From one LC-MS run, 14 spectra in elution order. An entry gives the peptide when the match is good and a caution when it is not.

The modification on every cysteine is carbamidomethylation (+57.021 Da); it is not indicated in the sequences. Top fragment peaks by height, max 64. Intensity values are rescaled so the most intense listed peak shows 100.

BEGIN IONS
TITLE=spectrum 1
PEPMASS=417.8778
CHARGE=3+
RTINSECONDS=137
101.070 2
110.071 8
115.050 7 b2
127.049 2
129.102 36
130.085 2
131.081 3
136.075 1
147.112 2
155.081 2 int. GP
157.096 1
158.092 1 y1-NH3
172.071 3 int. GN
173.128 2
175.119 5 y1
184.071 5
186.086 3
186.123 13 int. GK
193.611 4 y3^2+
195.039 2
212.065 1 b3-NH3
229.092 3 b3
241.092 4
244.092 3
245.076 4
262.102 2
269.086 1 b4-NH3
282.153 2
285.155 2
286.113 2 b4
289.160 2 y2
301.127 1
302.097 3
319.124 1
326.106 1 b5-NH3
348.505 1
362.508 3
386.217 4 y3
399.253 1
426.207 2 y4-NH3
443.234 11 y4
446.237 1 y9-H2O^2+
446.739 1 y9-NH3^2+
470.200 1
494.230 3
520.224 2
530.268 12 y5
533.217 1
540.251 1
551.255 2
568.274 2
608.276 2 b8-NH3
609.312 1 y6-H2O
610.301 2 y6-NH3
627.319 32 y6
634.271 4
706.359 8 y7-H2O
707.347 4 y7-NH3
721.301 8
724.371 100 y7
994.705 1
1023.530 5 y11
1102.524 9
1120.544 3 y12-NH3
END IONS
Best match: GGNGGGKPPSGPNR
Confidence in the match: 99%
Elemental formula: C50H82N20O18 | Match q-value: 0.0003 | Order taken from the database: G5-K7

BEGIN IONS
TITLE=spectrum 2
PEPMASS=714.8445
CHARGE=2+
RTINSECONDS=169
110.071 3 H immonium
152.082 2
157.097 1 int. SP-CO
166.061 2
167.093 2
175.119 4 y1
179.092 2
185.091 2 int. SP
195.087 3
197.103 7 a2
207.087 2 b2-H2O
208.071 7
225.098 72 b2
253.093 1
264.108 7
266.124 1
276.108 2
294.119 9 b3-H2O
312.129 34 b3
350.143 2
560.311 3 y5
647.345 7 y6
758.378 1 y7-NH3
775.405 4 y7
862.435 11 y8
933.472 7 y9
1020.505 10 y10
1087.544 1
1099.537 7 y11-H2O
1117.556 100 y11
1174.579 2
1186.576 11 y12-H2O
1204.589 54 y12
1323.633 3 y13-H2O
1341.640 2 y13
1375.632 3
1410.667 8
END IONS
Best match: SHSPSASQSGSQLR
Confidence in the match: 99%
Elemental formula: C56H93N21O23 | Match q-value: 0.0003 | Order taken from the database: G10-L13

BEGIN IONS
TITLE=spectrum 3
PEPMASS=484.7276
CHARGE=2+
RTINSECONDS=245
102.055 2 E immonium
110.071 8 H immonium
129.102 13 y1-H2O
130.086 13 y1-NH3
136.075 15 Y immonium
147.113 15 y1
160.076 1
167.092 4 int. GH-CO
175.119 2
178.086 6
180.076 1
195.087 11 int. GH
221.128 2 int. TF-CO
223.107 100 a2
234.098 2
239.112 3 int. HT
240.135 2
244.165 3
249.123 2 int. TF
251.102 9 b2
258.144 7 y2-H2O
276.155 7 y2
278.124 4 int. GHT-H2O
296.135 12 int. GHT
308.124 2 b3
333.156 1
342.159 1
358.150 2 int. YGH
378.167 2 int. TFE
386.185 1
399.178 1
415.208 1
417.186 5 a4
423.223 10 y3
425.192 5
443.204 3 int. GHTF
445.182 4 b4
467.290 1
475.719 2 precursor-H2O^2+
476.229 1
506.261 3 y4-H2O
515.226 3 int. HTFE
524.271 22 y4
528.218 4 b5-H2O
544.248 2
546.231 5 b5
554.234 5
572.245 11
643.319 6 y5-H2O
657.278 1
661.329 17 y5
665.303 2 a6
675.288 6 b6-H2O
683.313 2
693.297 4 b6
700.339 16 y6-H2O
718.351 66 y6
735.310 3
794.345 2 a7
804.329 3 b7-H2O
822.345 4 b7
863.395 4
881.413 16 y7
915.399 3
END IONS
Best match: SYGHTFEK
Confidence in the match: 99%
Elemental formula: C44H61N11O14 | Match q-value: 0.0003 | Order taken from the database: none

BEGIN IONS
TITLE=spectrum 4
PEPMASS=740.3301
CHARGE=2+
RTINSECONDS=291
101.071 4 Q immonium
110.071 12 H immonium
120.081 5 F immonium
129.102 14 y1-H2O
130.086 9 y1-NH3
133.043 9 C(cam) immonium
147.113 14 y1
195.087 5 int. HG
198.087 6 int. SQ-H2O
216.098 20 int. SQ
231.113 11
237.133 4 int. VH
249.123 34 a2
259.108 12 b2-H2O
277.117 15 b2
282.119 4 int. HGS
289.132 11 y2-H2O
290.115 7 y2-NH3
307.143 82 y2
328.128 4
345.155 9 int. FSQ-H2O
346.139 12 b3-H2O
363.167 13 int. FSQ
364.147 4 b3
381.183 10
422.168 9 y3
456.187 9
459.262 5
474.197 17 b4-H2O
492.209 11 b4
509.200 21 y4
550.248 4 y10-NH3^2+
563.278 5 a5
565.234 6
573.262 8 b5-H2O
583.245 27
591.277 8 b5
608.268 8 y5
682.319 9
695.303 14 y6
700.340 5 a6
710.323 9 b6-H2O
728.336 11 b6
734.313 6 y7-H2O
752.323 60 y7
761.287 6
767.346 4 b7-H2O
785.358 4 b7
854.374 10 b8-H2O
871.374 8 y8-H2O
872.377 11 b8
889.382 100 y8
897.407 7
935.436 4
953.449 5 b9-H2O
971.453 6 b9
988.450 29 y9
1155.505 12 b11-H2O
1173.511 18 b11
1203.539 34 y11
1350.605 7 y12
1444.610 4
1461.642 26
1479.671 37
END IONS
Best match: EFSQVHGSVSDCK
Confidence in the match: 99%
Elemental formula: C61H94N18O23S | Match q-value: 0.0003 | Order taken from the database: none

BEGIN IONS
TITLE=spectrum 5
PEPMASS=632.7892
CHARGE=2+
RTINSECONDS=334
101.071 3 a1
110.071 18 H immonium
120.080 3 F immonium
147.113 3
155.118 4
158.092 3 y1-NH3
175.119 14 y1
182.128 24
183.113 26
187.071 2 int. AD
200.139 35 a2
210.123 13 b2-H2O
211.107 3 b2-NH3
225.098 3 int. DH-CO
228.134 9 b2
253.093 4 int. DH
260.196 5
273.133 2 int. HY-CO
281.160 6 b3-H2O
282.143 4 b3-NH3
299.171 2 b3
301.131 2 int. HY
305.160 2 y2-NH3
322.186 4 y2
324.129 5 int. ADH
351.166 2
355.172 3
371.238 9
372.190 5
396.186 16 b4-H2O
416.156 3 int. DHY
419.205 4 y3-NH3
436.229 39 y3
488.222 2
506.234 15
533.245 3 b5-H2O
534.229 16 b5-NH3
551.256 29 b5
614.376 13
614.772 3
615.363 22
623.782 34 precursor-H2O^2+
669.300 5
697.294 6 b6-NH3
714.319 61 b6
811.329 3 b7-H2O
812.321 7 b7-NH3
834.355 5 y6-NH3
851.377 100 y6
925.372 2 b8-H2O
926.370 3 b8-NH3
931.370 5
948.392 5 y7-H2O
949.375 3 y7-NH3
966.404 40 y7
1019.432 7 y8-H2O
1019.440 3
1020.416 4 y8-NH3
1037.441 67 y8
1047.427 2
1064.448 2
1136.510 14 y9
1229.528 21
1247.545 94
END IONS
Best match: QVADHYDNFR
Confidence in the match: 99%
Elemental formula: C55H77N17O18 | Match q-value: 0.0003 | Order taken from the database: none

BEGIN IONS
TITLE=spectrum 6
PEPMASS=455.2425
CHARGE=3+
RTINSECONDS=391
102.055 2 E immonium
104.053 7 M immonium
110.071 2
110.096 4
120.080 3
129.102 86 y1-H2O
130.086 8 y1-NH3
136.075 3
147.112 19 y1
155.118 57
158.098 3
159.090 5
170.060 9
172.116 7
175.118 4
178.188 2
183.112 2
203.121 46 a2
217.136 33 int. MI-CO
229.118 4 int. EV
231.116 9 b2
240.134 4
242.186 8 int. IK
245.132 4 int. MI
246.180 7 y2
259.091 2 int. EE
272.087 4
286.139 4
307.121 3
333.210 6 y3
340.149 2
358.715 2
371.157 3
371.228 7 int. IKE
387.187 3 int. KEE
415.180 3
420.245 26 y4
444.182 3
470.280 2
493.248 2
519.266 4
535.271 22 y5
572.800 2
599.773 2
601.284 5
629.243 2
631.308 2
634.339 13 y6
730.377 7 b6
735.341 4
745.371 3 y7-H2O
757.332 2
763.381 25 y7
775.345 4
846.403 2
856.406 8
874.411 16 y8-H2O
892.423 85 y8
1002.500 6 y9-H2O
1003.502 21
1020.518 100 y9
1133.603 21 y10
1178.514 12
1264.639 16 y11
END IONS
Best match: VMIKEEVDSSVK
Confidence in the match: 99%
Elemental formula: C58H102N14O21S | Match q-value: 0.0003 | Order taken from the database: none

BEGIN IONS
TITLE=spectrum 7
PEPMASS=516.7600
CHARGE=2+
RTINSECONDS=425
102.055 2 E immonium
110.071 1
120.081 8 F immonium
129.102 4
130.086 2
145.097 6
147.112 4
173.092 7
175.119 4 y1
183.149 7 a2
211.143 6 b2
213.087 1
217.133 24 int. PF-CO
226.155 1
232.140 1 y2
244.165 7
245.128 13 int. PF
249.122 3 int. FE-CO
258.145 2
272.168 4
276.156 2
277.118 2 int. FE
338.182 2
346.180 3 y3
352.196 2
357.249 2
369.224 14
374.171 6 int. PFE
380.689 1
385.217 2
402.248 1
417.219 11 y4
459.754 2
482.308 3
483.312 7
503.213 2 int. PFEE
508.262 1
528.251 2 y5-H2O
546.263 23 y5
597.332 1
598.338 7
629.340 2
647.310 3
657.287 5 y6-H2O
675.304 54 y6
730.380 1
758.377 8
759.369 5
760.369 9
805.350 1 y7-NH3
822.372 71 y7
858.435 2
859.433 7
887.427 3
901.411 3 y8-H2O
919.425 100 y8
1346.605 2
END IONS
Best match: IPFEEANGR
Confidence in the match: 99%
Elemental formula: C45H69N13O15 | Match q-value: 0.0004 | Order taken from the database: none

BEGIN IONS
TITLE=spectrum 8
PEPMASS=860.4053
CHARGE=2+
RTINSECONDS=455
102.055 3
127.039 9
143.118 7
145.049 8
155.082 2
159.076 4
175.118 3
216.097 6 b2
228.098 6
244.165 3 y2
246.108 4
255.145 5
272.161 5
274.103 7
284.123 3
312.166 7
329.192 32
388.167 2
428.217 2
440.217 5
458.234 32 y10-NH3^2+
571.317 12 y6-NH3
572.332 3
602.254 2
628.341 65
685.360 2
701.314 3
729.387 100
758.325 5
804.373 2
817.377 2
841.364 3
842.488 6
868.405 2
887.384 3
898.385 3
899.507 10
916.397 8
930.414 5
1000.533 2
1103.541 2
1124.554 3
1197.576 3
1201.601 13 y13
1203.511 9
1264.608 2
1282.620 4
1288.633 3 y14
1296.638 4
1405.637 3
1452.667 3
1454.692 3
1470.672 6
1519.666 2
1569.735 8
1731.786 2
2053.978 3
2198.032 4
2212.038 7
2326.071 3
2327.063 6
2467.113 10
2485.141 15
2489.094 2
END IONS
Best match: SQTDSPDGSSGLGISSPK
Confidence in the match: 60%

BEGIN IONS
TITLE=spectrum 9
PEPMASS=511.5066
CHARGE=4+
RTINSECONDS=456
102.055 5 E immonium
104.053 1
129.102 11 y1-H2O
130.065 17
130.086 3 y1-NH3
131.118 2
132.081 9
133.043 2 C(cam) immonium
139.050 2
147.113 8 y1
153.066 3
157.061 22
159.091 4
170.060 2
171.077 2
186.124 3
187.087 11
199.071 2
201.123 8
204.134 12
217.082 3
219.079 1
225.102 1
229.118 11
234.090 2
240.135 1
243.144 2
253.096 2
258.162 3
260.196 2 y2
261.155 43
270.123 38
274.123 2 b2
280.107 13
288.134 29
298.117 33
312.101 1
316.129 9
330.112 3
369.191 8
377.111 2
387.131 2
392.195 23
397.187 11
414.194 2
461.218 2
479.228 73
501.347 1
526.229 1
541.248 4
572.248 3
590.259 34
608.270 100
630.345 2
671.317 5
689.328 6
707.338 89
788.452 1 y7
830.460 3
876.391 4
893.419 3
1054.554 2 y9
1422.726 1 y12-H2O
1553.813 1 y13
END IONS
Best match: LCTDLEEKHEASEIQIK
Confidence in the match: 90%
Elemental formula: C86H143N23O32S | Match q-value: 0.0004 | Order taken from the database: L1-C2, T3-D4, L5-K8, H9-E10, A11-Q15

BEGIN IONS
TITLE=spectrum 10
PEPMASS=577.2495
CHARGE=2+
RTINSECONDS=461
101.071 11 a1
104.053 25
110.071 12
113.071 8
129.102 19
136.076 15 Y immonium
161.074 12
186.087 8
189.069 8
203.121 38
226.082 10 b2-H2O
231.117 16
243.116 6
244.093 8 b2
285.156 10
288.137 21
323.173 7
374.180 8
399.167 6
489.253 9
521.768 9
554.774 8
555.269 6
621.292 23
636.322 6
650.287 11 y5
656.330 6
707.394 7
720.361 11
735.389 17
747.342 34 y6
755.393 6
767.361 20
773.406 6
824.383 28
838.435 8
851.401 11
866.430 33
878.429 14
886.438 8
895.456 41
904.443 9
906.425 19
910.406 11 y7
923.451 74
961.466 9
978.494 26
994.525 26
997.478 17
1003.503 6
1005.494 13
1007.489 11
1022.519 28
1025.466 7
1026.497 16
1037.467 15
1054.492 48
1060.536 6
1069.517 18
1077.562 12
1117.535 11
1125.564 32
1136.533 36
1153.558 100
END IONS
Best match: QDYPDWSSR
Confidence in the match: 90%
Elemental formula: C50H68N14O18 | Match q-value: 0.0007 | Order taken from the database: Q1-D2, D5-R9

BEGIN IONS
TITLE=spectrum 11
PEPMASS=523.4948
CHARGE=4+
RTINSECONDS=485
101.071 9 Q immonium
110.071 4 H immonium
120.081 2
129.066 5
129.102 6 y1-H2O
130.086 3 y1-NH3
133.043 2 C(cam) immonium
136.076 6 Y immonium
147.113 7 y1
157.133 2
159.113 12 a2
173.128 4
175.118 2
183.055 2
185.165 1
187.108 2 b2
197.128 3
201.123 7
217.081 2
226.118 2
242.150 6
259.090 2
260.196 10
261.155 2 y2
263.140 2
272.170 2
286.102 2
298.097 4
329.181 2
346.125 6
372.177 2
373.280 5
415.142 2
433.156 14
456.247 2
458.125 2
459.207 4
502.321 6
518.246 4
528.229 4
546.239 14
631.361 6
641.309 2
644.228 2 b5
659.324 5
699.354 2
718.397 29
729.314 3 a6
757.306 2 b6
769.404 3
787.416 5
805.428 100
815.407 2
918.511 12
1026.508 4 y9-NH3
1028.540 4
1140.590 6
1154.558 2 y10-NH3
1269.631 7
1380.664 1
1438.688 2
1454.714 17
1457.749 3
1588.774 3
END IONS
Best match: SVCHCLYQATCHSLLNK
Confidence in the match: 90%
Elemental formula: C87H139N27O27S3 | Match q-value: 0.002 | Order taken from the database: S1-V2, C3-C5, Y7-L15
Probable second peptide in the scan: GAISSEEIIK, 2+, precursor 523.79. Ions: b2 at 129.066 | b3 at 242.150 | y2 at 260.196 | b4 at 329.181 | y3 at 373.280 | y4 at 502.321 | y5 at 631.361 | y6 at 718.397 | y7 at 805.428 | y8 at 918.511

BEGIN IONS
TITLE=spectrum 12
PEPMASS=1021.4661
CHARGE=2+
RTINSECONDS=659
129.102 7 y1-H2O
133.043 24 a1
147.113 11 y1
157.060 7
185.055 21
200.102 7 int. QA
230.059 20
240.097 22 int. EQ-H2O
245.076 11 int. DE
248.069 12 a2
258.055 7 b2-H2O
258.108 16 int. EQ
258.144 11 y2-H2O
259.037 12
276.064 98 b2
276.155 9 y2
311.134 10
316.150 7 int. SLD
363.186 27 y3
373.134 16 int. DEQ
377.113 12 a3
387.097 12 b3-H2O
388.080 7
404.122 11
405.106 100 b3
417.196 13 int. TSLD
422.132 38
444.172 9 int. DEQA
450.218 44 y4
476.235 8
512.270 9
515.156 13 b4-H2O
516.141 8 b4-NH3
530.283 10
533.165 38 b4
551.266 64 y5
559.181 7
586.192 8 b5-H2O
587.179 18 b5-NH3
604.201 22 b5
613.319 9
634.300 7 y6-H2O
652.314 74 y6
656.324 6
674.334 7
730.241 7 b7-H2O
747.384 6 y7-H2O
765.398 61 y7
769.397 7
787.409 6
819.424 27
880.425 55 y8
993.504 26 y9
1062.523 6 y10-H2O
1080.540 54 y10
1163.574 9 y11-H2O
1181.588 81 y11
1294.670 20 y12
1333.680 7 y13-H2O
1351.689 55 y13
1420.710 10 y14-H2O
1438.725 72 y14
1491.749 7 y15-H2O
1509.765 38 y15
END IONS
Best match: CDEQASGLTSLDLTTSSEK
Confidence in the match: 99%
Elemental formula: C81H136N22O37S | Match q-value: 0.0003 | Order taken from the database: C1-D2

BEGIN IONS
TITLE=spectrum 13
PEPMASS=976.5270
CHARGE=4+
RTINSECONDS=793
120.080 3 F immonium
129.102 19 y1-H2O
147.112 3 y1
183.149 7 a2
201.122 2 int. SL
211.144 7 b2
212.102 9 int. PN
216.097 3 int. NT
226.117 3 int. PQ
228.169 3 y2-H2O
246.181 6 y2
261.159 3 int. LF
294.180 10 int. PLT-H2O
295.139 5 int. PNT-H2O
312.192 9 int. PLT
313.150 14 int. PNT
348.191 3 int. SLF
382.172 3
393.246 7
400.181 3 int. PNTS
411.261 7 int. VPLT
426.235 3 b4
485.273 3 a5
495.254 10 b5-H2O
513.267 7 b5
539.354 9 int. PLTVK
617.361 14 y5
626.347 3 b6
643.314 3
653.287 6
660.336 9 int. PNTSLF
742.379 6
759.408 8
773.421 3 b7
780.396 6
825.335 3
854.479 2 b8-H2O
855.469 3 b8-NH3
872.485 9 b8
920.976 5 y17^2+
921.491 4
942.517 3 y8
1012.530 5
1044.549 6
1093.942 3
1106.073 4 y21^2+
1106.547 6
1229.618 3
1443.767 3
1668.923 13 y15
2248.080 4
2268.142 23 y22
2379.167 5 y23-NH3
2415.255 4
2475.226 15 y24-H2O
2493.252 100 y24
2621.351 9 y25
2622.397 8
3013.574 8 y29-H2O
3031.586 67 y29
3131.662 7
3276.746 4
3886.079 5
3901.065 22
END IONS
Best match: IPNTSLFVPLTVKPQGPSADGDVGAELTRPLDKNEVK
Confidence in the match: 90%
Elemental formula: C173H284N46O56 | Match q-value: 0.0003 | Order taken from the database: I1-P2, N3-T4, P9-V12, P14-Q15, P17-D20, G21-D22, V23-R29, P30-D32, K33-E35

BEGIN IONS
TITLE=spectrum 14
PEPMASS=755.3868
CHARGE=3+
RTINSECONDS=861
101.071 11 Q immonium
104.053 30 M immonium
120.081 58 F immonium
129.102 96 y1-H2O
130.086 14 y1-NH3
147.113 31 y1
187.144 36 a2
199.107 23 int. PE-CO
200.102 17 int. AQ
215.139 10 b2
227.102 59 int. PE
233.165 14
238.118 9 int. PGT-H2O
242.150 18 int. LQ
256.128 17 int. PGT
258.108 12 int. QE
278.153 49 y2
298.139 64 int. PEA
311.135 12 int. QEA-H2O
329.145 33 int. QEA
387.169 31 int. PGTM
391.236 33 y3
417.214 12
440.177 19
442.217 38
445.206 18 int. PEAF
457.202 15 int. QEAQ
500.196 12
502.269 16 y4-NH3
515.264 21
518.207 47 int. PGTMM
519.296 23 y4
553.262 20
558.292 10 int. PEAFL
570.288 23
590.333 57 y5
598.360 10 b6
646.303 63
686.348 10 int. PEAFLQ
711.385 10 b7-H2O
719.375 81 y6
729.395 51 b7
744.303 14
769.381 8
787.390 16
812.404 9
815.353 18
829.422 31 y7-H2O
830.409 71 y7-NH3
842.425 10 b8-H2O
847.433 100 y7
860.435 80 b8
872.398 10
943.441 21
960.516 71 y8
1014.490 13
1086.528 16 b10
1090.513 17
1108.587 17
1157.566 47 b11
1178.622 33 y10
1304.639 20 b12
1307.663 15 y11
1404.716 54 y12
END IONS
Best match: TLKPGTMMPEAFLQEAQIMK
Confidence in the match: 99%
Elemental formula: C100H166N24O29S3 | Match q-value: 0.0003 | Order taken from the database: T1-L2, K3-T6

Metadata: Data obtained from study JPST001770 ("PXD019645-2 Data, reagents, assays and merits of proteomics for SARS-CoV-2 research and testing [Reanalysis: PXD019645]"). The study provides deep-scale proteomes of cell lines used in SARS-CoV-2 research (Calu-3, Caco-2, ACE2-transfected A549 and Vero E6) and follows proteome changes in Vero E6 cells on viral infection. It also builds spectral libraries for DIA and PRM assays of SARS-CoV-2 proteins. The sample was digested using trypsin. Instrument = Orbitrap Fusion Lumos.